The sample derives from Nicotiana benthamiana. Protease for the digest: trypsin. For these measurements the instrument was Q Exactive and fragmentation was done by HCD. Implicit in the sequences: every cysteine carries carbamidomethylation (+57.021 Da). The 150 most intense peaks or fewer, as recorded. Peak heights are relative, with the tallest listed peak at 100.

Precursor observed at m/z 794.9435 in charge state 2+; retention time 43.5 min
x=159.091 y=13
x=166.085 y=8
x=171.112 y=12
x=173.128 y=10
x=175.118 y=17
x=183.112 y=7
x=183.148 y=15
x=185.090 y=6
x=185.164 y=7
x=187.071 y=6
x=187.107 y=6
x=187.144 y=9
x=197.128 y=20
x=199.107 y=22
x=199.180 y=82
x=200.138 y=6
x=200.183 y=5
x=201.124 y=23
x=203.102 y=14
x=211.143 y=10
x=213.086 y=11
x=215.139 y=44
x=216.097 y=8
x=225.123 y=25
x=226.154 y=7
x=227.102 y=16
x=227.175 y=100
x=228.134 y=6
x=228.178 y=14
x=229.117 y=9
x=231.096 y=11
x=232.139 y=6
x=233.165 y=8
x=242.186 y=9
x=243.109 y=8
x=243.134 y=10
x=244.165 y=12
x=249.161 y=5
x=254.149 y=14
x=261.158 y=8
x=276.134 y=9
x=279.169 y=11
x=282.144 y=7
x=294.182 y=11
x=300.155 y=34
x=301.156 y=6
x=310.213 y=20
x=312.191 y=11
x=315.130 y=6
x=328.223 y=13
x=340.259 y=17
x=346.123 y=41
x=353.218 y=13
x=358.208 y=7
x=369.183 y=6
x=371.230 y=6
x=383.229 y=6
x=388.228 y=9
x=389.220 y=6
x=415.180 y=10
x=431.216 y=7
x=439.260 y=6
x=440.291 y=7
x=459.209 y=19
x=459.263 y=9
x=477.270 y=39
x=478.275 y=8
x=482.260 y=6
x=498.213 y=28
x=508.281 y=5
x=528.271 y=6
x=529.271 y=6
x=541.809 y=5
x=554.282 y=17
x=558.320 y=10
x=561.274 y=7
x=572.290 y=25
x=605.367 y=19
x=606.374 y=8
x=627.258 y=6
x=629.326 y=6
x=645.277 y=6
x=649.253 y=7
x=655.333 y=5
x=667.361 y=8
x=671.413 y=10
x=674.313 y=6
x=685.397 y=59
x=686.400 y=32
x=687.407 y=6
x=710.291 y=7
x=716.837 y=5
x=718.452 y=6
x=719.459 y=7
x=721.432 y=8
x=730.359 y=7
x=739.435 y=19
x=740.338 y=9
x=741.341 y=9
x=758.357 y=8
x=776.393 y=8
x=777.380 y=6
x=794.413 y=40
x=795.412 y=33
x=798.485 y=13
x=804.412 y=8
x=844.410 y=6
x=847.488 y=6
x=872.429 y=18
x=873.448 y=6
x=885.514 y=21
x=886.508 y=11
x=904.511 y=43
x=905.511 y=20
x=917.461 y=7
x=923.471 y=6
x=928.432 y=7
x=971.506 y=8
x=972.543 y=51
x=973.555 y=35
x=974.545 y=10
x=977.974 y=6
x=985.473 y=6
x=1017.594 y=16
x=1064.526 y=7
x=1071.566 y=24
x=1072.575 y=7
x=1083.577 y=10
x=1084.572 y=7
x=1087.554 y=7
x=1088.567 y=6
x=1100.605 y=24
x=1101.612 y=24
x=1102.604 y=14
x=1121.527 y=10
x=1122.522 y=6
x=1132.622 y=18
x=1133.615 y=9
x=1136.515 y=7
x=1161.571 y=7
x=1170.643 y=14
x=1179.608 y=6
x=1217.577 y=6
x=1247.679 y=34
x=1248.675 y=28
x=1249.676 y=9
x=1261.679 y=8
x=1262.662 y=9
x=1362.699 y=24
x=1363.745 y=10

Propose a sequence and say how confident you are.
LLTEDIGELKPTIF
Estimated confidence: 99%

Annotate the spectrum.
| m/z | ion |
|---|---|
| 227.18 | b(2) |
| 199.18 | a(2) |
| 904.51 | y(8) |
| 346.12 | int(TED) |
| 477.27 | y(4) |
| 300.16 | int(IGE) |
| 572.29 | b(5) |
| 1362.70 | y(12) |
| 310.21 | b(3)-H2O |
| 905.51 | y(8) iso1 |
| 605.37 | y(5) |
| 459.21 | int(LTED) |
| 1132.62 | y(10) |
| 554.28 | b(5)-H2O |
| 1017.59 | y(9) |
| 228.18 | b(2) iso1 |
| 353.22 | int(ELK-H2O) |
| 328.22 | b(3) |
| 294.18 | int(PTI-H2O) |
| 279.17 | y(2) |
| 312.19 | int(PTI) |
| 415.18 | int(EDIG) |
| 459.26 | y(4)-H2O |
| 606.37 | y(5) iso1 |
| 1261.68 | y(11) |
| 166.09 | y(1) |
| 667.36 | b(6)-H2O |
| 261.16 | y(2)-H2O |
| 478.28 | y(4) iso1 |
| 282.14 | int(IGE-H2O) |
| 718.45 | y(6) |
| 301.16 | int(IGE) iso1 |
| 371.23 | int(ELK) |
| 439.26 | b(4)-H2O |
| 847.49 | y(7) |
| 200.18 | a(2) iso1 |

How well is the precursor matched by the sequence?
Calculation gives m/z 794.9453, hence an error of -2.2 ppm.

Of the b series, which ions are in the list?
b2, b3 and b5.